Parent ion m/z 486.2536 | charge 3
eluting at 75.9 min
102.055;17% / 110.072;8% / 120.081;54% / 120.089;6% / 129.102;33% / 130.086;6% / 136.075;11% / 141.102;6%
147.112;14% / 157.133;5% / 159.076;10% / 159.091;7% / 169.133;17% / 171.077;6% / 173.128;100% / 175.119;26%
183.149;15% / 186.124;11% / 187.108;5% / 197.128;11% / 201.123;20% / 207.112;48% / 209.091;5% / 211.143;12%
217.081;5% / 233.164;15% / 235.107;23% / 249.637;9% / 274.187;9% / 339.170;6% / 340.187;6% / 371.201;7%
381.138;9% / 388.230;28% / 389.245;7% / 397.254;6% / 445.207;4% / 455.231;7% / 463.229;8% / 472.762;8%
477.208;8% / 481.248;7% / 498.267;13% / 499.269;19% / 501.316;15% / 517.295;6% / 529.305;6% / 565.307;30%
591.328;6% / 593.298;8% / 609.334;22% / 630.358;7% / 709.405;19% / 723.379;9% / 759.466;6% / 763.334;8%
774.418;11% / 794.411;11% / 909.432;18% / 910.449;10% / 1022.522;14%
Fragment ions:
| m/z | ion |
|---|---|
| 147.112 | y1 |
| 397.254 | y3 |
| 609.334 | y5 |
| 723.379 | y6 |
| 794.411 | y7 |
| 909.432 | y8 |
| 455.231 | y8 2+ |
| 1022.522 | y9 |
| 201.123 | b2 |
| 129.102 | y1-H2O |
| 130.086 | y1-NH3 |
| 591.328 | y5-H2O |
| 173.128 | a2 |
| 463.229 | internal PDHL |
| 110.072 | imm H |
| 120.081 | imm F |
Peptide call: SISFIDANPDHLK, probability 99%
Modifications: none
Elemental formula: C65H101N17O21
Monoisotopic mass: 1455.7358 Da
Precursor mass error: +2.2 ppm
Explained intensity: 39%
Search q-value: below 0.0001
Source protein: GerKC1 (BATR1942_15855, A0ABM5M1Q6)
Residues: 267-279
Organism: Bacillus atrophaeus

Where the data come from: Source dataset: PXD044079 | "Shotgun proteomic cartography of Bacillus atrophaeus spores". The sample was prepared from Bacillus atrophaeus ATCC 9372. Sample conditions: strain: ATCC 9372; material: spores; extract: SDS-PAGE single band, trypsin digest. Digestion protease: trypsin. These spectra were measured on Q Exactive HF.